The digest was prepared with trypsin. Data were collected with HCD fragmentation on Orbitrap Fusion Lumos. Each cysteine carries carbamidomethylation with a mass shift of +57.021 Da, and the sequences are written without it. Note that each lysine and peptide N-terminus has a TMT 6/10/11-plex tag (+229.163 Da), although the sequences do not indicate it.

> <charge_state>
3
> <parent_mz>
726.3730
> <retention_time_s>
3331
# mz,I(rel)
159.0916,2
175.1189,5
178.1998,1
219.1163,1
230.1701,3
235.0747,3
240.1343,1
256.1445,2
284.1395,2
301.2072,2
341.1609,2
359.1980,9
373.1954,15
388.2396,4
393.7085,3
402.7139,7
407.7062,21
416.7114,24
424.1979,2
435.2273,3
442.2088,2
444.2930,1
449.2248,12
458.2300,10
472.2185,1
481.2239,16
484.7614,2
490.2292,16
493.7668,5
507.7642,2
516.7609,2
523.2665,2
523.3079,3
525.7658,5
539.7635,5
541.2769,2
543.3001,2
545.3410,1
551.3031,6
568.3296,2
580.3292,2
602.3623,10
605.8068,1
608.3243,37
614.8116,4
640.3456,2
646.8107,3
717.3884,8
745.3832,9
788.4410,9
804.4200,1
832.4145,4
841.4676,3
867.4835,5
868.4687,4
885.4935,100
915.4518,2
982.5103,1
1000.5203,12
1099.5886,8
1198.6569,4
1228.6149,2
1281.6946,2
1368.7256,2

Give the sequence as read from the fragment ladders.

The precursor m/z of 726.3730 at charge 3+ translates to a neutral mass of 2176.097 Da.

With water plus a proton (19.018) as the starting point, the y ladder from the C-terminus reads:
y1 175.1189: +156.1011 = R
y ion 444.2930: +269.1741 = possibly L/I + R
y ion 545.3410: +101.0480 = T
y ion 602.3623: +57.0213 = G
y ion 788.4410: +186.0787 = W
y ion 885.4935: +97.0525 = P
y ion 1000.5203: +115.0268 = D
y ion 1099.5886: +99.0683 = V
y ion 1198.6569: +99.0683 = V
From the last y ion to the whole peptide (MH+): 978.45 = an unread stretch

b series, read from the N-terminus, starting from a proton (1.007):
b1 301.2072: +300.1999 = A with the terminal +229.16
b2 388.2396: +87.0324 = S
b3 551.3031: +163.0635 = Y
b4 608.3243: +57.0212 = G
b5 745.3832: +137.0589 = H
b6 832.4145: +87.0313 = S

The complement of y 1198.6569 lies 147.04 from b 832.4145: M(+15.99)

Putting the steps together: ASYGHSM[Oxidation]VVDPWGT{269.1741}R. This is not a full sequence.

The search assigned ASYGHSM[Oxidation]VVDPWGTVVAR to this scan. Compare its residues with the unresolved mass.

VVA accounts for the 269.1741 gap (calc. 269.174).
The whole peptide comes to 2176.094 Da, against 2176.097 measured.

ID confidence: high, 99%
Ion assignments:
y1: 175.12
y4: 444.29
y5: 545.34
y6: 602.36
y7: 788.44
y8: 885.49
y9: 1000.52
y10: 1099.59
y11: 1198.66
b1: 301.21
b2: 388.24
b3: 551.30
b4: 608.32
b5: 745.38
b5 2+: 373.20
b6: 832.41
b6 2+: 416.71
b7 2+: 490.23
b8 2+: 539.76
b10 2+: 646.81
y8-H2O: 867.48
y8-NH3: 868.47
y9-H2O: 982.51
y12-CH4SO: 1281.69
y13-CH4SO: 1368.73
b6-H2O 2+: 407.71
b7-CH4SO: 915.45
b7-H2O 2+: 481.22
b10-CH4SO: 1228.61
a3: 523.31
a4: 580.33
a5: 717.39
a6: 804.42
SM[Oxidation] internal: 235.07
PW-CO internal: 256.14
PW internal: 284.14
PWG internal: 341.16
PWGT internal: 442.21
PWGTV internal: 541.28
PWGTVV internal: 640.35
W immonium: 159.09
intact tag: 230.17